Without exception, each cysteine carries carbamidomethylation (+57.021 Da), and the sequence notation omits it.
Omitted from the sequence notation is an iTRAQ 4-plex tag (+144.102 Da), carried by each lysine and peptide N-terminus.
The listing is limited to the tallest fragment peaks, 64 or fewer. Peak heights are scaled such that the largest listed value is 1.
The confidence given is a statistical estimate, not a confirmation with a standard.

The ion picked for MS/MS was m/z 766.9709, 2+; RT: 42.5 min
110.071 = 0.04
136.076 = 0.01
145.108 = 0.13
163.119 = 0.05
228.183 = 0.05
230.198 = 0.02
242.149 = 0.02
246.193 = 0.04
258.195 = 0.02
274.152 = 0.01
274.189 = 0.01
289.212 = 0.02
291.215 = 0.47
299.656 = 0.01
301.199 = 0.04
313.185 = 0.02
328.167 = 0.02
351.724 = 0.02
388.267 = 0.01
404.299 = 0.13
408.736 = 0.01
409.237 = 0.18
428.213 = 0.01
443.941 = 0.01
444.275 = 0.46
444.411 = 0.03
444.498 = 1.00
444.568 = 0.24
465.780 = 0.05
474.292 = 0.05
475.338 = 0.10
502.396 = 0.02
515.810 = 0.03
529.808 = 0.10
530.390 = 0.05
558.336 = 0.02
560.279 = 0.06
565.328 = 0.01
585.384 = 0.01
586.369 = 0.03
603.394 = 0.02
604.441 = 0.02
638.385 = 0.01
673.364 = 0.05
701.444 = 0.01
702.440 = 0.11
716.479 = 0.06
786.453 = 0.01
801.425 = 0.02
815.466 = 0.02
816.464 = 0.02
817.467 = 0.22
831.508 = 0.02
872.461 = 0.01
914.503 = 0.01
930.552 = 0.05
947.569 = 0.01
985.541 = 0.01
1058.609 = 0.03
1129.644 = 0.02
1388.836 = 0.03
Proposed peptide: LKGDDLQAIK - firm
Modified residues: only the fixed ones
Calculated monoisotopic mass: 1531.9299 Da
Backbone bonds with an ion: 8 of 9
Peak annotations:
y_1+	291.215
y_2+	404.299
y_3+	475.338
y_4+	603.394
y_5+	716.479
y_6+	831.508
y_9++	638.385
b_1+	258.195
b_2+	530.390
b_4+	702.440
b_5+	817.467
b_5++	409.237
b_6+	930.552
b_6++	465.780
b_7+	1058.609
b_7++	529.808
b_8+	1129.644
b_8++	565.328
y_1-NH3+	274.189
y_4-H2O+	585.384
y_4-NH3+	586.369
y_8-H2O+	985.541
a_1+	230.198
a_2+	502.396
int. LQA	313.185
int. DLQA	428.213
int. KGDD	560.279

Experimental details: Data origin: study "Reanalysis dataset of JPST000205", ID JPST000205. The biological material was derived from Homo sapiens. Sample conditions: strain: HCT116; material: cells; health: colorectal cancer; itraq mix: metastatic clone (116, 117) vs non-metastatic parent clone (114, 115). Protease for the digest: trypsin. Data were collected on LTQ Orbitrap Velos.